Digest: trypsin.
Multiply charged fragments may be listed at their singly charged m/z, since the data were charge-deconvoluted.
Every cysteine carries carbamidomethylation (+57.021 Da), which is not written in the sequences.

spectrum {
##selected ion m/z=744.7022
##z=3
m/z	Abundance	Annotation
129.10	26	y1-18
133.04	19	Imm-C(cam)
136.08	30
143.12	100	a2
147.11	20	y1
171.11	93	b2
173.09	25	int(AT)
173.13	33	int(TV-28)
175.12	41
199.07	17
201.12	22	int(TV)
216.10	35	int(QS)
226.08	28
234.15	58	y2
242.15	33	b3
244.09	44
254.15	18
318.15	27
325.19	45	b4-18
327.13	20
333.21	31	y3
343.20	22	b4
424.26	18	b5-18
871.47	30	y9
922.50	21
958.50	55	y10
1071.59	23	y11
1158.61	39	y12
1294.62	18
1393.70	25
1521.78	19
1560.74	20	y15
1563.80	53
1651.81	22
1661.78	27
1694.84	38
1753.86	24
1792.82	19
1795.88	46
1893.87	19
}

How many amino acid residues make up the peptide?
Number of residues: 22.

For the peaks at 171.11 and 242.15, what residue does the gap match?
Gap 71.04: alanine (A), residue mass 71.04.

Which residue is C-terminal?
That is lysine (K).

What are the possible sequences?
GLATVTECNQSLSGGHSTVVSK
Estimated probability: 99%

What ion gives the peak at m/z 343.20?
Ion: b4. m/z: 343.20. Corresponds to the first 4 residues (GLAT), charge 1+.